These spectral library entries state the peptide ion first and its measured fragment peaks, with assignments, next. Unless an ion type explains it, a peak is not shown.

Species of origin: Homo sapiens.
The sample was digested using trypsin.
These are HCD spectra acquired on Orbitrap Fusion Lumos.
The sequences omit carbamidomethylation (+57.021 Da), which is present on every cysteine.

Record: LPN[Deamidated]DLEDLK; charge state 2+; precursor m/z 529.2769
{102.055, 21} <imm. E> | {129.103, 134} <y1-H2O> | {130.087, 67} <y1-NH3> | {147.114, 178} <y1> |
{183.150, 102} <a2> | {201.124, 64} <int DL-CO> | {211.145, 61} <b2> | {213.088, 66} <int PN[Deamidated]> |
{229.120, 19} <int DL> | {242.188, 43} <y2-H2O> | {260.198, 449} <y2> | {328.116, 81} <int PN[Deamidated]D> |
{344.149, 22} <int N[Deamidated]DL> | {358.164, 26} <int DLE> | {375.226, 68} <y3> | {413.206, 22} <a4> |
{441.202, 53} <b4> | {463.730, 32} <y8-H2O(2+)> | {472.735, 999} <y8(2+)> | {570.241, 70} <int PN[Deamidated]DLE> |
{617.354, 108} <y5> | {685.271, 450} <int PN[Deamidated]DLED> | {732.382, 147} <y6> | {770.363, 38} <a7> |
{798.360, 109} <b7> | {829.405, 31} <y7-H2O> | {830.388, 27} <y7-NH3> | {847.409, 589} <y7> |
{926.451, 27} <y8-H2O> | {944.461, 299} <y8>
Confidence in the match: high, 99%

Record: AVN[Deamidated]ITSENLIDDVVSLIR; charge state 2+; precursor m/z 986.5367
{171.113, 208} <b2> | {175.119, 315} <y1> | {286.141, 999} <b3> | {288.204, 89} <y2> |
{312.158, 170} <int N[Deamidated]IT-H2O> | {330.170, 169} <int N[Deamidated]IT> | {371.230, 158} <a4> | {399.230, 76} <b4> |
{488.322, 280} <y4> | {500.277, 149} <b5> | {587.391, 140} <y5> | {686.461, 380} <y6> |
{801.488, 427} <y7> | {916.513, 757} <y8> | {1029.601, 799} <y9> | {1142.684, 448} <y10> |
{1239.702, 129} <y11-NH3> | {1256.726, 381} <y11> | {1368.747, 119} <y12-NH3> | {1385.773, 192} <y12> |
{1455.777, 71} <y13-NH3> | {1472.807, 447} <y13> | {1473.800, 702} <y13 isotope> | {1556.827, 93} <y14-NH3> |
{1573.854, 445} <y14> | {1574.851, 741} <y14 isotope>
Confidence in the match: high, 98%